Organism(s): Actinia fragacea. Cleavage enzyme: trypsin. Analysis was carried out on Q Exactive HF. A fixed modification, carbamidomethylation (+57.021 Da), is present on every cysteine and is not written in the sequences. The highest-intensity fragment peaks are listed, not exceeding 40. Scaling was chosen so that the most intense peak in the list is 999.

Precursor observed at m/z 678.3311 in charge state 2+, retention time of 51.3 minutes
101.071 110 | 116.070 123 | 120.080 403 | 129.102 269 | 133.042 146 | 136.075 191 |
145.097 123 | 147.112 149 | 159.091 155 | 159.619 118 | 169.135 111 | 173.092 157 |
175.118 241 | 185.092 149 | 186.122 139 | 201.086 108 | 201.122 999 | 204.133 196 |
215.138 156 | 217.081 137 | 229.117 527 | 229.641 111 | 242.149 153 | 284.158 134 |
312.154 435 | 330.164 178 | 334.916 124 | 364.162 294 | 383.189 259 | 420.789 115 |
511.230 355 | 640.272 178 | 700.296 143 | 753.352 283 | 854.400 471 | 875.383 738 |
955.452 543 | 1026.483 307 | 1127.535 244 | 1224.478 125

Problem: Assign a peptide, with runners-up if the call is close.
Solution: DLTATTLEFCGK
Estimated confidence: 99%
Not ruled out: n/a

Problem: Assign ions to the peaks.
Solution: 201.122: a2 | 955.452: y8 | 229.117: b2 | 854.400: y7 | 312.154: b3-H2O | 120.080: imm(F) | 511.230: y4 | 1026.483: y9 | 364.162: y3 | 753.352: y6 | 129.102: y1-H2O | 383.189: b4-H2O | 1127.535: y10 | 204.133: y2 | 330.164: b3 | 640.272: y5 | 173.092: internal TA | 215.138: internal LT | 147.112: y1 | 133.042: imm(C(cam)) | 186.122: y2-H2O | 145.097: internal TA-CO

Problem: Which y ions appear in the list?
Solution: y1, y2, y3, y4, y5, y6, y7, y8, y9 and y10.